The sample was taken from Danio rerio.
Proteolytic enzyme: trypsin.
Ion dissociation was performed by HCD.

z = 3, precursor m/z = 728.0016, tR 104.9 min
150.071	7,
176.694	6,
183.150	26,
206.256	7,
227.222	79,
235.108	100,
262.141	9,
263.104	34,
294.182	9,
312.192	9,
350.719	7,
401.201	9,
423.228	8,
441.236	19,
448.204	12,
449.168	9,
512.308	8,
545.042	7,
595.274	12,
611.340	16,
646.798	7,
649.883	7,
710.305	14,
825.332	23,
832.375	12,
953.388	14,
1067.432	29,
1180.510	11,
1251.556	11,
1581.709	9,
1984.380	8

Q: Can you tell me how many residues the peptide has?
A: A total of 19 residues.

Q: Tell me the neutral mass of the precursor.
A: A neutral mass of 2180.983 Da follows from (m/z − 1.00728) × 3.

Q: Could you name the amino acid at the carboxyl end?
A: Lysine (K).

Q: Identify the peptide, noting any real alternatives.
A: DFEPITEVAINQDDFGEDK, probability 99%

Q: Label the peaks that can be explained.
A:
y2	262.14
y4	448.20
y5	595.27
y6	710.31
y7	825.33
y8	953.39
y9	1067.43
y10	1180.51
y11	1251.56
b2	263.10
b7	832.38
a2	235.11
internal PIT-H2O	294.18
internal PIT	312.19
internal TEVA	401.20
internal EPIT	441.24
internal DFGE	449.17
internal PITEVA	611.34

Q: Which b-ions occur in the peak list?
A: b2 and b7.

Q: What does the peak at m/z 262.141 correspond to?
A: At m/z 262.141: y2, corresponding to the last 2 residues (DK), charge 1+.

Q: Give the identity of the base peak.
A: You are looking at a2 at m/z 235.108, which corresponds to the first 2 residues (DF), charge 1+, minus CO.